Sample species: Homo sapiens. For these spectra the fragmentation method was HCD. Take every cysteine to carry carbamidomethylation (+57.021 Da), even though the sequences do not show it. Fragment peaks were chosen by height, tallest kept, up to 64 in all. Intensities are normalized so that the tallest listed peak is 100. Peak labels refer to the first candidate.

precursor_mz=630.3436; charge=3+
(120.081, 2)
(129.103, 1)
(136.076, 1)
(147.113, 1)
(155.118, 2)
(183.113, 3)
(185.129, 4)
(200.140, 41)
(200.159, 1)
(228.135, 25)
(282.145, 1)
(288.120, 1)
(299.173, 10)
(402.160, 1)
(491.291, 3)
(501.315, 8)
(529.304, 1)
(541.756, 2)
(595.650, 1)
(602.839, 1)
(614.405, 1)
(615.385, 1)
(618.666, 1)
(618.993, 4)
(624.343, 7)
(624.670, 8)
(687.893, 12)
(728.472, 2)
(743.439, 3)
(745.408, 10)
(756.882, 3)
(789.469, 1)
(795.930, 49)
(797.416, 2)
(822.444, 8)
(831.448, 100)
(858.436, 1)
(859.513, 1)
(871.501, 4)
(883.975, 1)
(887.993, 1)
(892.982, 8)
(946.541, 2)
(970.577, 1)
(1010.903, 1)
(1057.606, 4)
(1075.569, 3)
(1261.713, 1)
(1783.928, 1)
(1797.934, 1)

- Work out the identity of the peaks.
  - y_1, 147.113
- y_4, 501.315
- y_5, 614.405
- y_6, 743.439
- y_7, 871.501
- y_8, 970.577
- y_9, 1057.606
- y_9^2+, 529.304
- y_10^2+, 602.839
- y_12^2+, 687.893
- y_13^2+, 745.408
- y_14^2+, 795.930
- y_15^2+, 831.448
- y_16^2+, 887.993
- b_2, 228.135
- b_3, 299.173
- y_1-H2O, 129.103
- y_15-H2O^2+, 822.444
- b_3-NH3, 282.145
- a_2, 200.140
- precursor-H2O^3+, 624.343
- precursor-NH3^3+, 624.670
- internal-LA, 185.129
- internal-ATD, 288.120
- Imm-F, 120.081

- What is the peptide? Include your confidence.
  NLATDLGFSVQELPTRK
Confidence in the match: secure